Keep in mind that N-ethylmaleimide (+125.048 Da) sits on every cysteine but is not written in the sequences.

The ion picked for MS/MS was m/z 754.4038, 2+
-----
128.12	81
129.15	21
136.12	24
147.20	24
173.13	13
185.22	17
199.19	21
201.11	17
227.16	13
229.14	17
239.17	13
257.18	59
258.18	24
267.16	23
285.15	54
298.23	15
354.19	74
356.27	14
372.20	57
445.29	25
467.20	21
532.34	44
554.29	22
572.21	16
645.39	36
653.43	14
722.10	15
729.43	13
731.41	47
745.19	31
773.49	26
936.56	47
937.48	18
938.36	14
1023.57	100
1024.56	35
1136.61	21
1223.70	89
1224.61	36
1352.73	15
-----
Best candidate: [Acetyl]-LESLSYQLSGLQK [85%]
Elemental formula: C67H110N16O23 | Error: +0.0 ppm | Matched intensity: 77% | Protein match: Lamin-B2 (LMNB2, Q03252) | Position in protein: 314-326 | Protein's organism: Homo sapiens | Neutral mass: 1506.793 Da | Residues the ladder does not order: G10-Q12
Fragment ions: 128.12 a1; 136.12 Y immonium; 147.20 y1; 257.18 a2; 267.16 b2-H2O; 285.15 b2; 354.19 b3-H2O; 372.20 b3; 445.29 y4; 467.20 b4-H2O; 532.34 y5; 554.29 b5-H2O; 572.21 b5; 645.39 y6; 745.19 precursor-H2O++; 773.49 y7; 936.56 y8; 937.48 y8 13C; 1023.57 y9; 1024.56 y9 13C; 1136.61 y10; 1223.70 y11; 1224.61 y11 13C; 1352.73 y12

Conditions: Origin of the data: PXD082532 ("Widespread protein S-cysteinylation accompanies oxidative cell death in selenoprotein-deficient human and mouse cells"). Species in the dataset: Homo sapiens and Mus musculus. Experimental condition: extract: in-gel tryptic digest. Proteins were cut into peptides with trypsin. Data were collected with HCD fragmentation on Orbitrap Fusion Lumos. Fragment tolerance: 0.5 m/z.